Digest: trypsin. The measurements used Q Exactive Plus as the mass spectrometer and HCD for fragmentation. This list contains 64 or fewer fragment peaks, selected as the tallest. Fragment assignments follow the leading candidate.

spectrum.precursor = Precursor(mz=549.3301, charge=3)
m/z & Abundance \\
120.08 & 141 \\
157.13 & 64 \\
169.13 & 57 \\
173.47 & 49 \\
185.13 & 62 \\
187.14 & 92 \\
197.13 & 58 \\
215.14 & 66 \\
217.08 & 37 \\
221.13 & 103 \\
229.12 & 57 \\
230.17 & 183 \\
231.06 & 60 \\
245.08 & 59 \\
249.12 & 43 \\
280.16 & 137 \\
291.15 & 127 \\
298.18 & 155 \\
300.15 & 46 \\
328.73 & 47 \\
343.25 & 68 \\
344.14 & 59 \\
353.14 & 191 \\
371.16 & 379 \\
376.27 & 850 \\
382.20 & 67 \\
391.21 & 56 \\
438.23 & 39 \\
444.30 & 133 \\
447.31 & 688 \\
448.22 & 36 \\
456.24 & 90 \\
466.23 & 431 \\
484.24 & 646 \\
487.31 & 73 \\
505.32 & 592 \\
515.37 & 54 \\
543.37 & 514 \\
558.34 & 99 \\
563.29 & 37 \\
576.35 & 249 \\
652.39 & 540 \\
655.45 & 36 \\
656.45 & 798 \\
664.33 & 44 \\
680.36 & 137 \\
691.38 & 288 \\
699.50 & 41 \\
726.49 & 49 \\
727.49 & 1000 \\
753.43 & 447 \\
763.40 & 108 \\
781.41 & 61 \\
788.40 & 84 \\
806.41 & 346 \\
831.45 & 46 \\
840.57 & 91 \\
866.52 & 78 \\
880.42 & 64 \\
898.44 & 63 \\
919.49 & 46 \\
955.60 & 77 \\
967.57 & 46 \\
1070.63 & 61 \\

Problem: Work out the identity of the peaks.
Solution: 376.27 (y1) | 447.31 (y2) | 576.35 (y3) | 691.38 (y4) | 806.41 (y5) | 919.49 (y6) | 343.25 (b1) | 444.30 (b2) | 543.37 (b3) | 656.45 (b4) | 727.49 (b5) | 840.57 (b6) | 955.60 (b7) | 1070.63 (b8) | 558.34 (y3-H2O) | 280.16 (y3-NH3²⁺) | 788.40 (y5-H2O) | 515.37 (a3) | 699.50 (a5) | 157.13 (int LA-CO) | 185.13 (int LA) | 217.08 (int DE-CO) | 229.12 (int LD) | 231.06 (int DD) | 245.08 (int DE) | 300.15 (int ALD) | 344.14 (int LDD) | 230.17 (cleaved tag)

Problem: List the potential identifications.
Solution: (tmt)-LTVLALDDEAK(tmt), 99%